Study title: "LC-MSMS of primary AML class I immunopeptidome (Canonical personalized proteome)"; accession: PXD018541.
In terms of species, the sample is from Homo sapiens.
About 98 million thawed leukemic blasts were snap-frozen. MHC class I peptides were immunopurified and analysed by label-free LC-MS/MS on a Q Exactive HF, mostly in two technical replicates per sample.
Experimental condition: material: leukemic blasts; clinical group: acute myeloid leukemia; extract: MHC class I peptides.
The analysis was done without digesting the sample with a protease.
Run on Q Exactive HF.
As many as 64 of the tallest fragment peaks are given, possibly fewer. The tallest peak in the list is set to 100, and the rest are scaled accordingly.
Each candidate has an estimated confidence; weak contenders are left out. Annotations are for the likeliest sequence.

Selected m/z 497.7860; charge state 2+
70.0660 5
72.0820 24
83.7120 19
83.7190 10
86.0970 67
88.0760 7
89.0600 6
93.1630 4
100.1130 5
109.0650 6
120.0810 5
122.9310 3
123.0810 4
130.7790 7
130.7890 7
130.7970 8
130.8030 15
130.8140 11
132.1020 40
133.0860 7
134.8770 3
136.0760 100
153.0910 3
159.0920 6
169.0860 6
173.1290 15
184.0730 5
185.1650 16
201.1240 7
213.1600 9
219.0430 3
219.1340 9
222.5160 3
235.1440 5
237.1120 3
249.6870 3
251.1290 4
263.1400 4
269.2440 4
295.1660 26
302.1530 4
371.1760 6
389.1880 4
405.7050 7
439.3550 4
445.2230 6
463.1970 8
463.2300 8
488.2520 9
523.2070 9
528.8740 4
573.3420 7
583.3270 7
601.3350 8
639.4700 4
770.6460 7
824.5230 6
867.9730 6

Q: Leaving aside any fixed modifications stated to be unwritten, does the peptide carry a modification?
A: No, none to report.

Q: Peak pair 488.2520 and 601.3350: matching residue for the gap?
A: With a residue mass of 113.0841, leucine or isoleucine (L/I) matches the gap of 113.0830.

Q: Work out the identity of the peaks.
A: 136.08 (Imm-Y) | 86.10 (Imm-L/I) | 132.10 (y1) | 295.17 (y2) | 72.08 (Imm-V) | 185.17 (a2) | 173.13 (internal-SL-CO) | 213.16 (b2) | 488.25 (b5) | 601.34 (b6) | 201.12 (internal-SL) | 573.34 (a6) | 583.33 (b6-H2O) | 235.14 (internal-VY-CO) | 263.14 (internal-VY) | 302.15 (internal-LMG) | 389.19 (internal-LMGS)

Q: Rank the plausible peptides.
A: VLMGSLVYL
Assignment confidence: near certain, 98%
Close rivals: none close

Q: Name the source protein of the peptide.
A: E3 ubiquitin-protein transferase RMND5A (RMND5A, Q9H871), residues 233 to 241.

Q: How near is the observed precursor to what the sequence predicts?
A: From the calculated m/z, 497.7857, an error of +0.6 ppm follows.